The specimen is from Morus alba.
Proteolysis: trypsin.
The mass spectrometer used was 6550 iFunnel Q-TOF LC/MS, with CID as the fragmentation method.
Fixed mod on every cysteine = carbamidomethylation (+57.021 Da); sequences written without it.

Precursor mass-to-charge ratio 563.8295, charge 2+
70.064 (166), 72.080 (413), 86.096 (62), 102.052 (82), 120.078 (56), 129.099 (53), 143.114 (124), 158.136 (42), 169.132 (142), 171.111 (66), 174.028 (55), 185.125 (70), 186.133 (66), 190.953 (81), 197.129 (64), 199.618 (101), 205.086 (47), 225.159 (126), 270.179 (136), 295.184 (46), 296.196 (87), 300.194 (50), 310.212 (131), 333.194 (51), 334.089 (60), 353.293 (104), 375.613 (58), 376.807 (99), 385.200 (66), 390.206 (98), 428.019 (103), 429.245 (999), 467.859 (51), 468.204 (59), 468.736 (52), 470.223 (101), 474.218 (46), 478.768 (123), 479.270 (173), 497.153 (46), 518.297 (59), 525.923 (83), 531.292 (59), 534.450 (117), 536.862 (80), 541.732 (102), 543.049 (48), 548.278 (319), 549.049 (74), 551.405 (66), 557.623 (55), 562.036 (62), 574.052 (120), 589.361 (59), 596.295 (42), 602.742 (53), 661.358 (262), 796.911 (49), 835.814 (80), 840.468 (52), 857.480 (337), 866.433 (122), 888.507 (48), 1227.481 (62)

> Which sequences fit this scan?
GLVPVLSAGSAR (confident, 99%)

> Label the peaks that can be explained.
333.19 y3
390.21 y4
548.28 y6
661.36 y7
857.48 y9
429.25 y9 2+
478.77 y10 2+
171.11 b2
270.18 b3
840.47 y9-NH3
143.11 a2
169.13 int. VP-CO
197.13 int. VP
296.20 int. VPV
310.21 int. LVP
70.06 P immonium
72.08 V immonium
86.10 L/I immonium

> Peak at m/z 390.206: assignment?
The ion y4 gives the peak at m/z 390.206; it corresponds to the last 4 residues (GSAR), charge 1+.

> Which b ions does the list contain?
b2 and b3.